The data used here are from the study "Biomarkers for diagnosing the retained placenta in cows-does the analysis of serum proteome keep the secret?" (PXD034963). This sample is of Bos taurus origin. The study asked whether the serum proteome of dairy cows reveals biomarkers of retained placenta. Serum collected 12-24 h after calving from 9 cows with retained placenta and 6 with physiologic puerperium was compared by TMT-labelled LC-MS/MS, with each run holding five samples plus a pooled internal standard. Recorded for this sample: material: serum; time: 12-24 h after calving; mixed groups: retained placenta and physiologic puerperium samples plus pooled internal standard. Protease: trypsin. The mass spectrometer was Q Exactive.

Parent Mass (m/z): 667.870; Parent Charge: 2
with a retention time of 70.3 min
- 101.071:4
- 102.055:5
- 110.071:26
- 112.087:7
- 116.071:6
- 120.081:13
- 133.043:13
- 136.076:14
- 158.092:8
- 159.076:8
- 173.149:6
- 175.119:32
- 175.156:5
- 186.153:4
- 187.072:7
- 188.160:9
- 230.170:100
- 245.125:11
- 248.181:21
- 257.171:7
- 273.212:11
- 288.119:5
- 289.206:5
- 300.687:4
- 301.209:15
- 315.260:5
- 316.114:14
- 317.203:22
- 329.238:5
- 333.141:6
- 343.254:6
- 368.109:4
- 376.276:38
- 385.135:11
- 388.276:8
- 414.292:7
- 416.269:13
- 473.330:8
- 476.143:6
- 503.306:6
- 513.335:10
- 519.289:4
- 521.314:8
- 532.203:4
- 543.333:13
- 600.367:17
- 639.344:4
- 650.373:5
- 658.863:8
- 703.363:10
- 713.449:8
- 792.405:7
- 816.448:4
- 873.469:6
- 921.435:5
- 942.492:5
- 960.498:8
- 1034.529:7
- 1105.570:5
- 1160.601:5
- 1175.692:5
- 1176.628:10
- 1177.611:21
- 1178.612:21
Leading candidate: (+229.16)-ALEC(+57.02)LGSISR
Certainty: 0.75
Measured neutral mass: 1333.725 Da
Peak annotations: imm(E) (102.055), imm(R-NH3) (112.087), imm(C(cam)) (133.043), y(1)-NH3 (158.092), y(1) (175.119), tag ion (230.170), y(2)-NH3 (245.125), a(1) (273.212), b(1) (301.209), b(2) (414.292), y(5) (519.289), b(3) (543.333), prec-H2O(2+) (658.863), b(4) (703.363), y(7) (792.405), b(5) (816.448), b(6) (873.469), y(8) (921.435), b(7)-H2O (942.492), b(7) (960.498), y(9) (1034.529)